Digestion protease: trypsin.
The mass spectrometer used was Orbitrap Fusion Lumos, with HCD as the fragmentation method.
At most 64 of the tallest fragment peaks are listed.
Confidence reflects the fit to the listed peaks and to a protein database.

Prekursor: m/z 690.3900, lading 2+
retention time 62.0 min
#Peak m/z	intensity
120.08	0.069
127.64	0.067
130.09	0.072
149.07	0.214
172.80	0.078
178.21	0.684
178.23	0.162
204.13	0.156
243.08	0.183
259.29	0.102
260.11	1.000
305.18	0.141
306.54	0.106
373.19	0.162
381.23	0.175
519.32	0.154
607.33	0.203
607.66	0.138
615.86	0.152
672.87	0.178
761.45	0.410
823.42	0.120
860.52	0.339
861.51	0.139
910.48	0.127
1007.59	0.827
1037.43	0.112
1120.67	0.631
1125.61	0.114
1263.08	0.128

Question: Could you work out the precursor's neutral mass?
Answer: 1378.765 Da [(m/z − 1.00728) × 2].

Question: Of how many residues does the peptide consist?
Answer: It contains 11 residues.

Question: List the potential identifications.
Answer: MQIFVK(gg)TLTGK - 0.99

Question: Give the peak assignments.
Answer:
- y2, 204.13
- y3, 305.18
- y5, 519.32
- y6, 761.45
- y6++, 381.23
- y7, 860.52
- y8, 1007.59
- y9, 1120.67
- b2, 260.11
- b3, 373.19
- y1-NH3, 130.09
- y10-H2O++, 615.86
- b2-NH3, 243.08
- imm. F, 120.08

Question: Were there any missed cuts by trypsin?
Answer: Zero.

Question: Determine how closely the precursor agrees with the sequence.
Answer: Theoretical m/z 690.3894; mass error +0.9 ppm.